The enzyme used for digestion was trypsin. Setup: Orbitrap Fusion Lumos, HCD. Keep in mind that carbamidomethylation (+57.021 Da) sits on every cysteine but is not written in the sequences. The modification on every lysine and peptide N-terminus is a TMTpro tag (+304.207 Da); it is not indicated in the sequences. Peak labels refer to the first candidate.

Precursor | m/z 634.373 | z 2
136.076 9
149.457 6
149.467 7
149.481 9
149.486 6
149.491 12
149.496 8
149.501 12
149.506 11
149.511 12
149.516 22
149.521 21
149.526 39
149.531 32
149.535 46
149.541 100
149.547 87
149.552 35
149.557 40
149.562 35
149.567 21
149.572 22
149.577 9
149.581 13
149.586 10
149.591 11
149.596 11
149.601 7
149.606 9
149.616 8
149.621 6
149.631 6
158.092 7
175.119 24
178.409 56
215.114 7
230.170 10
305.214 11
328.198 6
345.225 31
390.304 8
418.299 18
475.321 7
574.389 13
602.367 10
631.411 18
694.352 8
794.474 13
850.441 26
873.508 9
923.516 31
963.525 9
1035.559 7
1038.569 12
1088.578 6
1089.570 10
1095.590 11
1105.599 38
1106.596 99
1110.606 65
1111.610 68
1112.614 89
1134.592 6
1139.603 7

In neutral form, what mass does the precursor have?
1266.731 Da, where the mass equals 2 times (m/z − 1.00728).

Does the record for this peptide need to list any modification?
No, none to report.

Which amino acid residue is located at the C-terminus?
Residue: arginine (R).

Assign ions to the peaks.
Y immonium 136.076
y1-NH3 158.092
y1 175.119
y2-NH3 215.114
cleaved tag 305.214
y3-NH3 328.198
y3 345.225
a1 390.304
b1 418.299
b2 475.321
b3 574.389
b4 631.411
y6 694.352
b5 794.474
y8 850.441
b6 923.516

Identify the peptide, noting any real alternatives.
LGVGYELGR [firm]

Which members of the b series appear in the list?
b1, b2, b3, b4, b5 and b6.

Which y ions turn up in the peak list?
y1, y3, y6 and y8.